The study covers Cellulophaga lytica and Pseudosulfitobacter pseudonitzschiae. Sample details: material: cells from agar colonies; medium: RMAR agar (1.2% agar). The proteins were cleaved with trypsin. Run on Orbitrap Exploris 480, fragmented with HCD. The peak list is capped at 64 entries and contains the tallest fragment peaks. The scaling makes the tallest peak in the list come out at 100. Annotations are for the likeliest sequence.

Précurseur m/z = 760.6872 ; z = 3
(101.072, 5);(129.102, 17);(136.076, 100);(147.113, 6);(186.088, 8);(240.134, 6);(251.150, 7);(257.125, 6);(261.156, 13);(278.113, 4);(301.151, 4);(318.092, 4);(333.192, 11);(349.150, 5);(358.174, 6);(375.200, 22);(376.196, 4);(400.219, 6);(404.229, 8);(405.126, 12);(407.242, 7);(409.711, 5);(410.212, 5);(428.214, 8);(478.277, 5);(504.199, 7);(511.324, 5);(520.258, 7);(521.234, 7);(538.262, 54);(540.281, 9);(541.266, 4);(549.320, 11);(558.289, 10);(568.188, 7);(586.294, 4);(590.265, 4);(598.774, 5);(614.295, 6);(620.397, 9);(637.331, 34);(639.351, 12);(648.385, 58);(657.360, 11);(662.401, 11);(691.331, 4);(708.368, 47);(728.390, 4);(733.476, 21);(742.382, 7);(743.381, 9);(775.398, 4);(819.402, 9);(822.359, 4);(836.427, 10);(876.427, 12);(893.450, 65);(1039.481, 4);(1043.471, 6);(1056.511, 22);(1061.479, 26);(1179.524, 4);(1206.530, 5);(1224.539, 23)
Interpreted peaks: y1 147.11, y2 261.16, y3 375.20, y4 538.26, y5 637.33, y6 708.37, y7 836.43, y8 893.45, y9 1056.51, b5 558.29, b6 657.36, b10 1061.48, b11 1224.54, b15^2 822.36, y1-18 129.10, y3-17 358.17, y4-17 521.23, y7-17 819.40, y8-17 876.43, y9-17 1039.48, b2-18 240.13, b5-18 540.28, b5-17 541.27, b6-18 639.35, b10-18 1043.47, b11-18 1206.53, internal GQ 186.09, internal GQA 257.13, internal YN 278.11, internal SNV 301.15, internal SDD 318.09, internal YGQ 349.15, internal SNVV 400.22, internal SSDD 405.13, immonium Q 101.07, immonium Y 136.08
Assignment: EKSNVVSSDDYYGQAVYNNK
Match probability: 0.99
PTMs: none
Precursor error: +2.4 ppm
Bonds covered: 12 of 19
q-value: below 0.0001
Species: Cellulophaga lytica
Residues the ladder does not order: E1-V5, S7-D10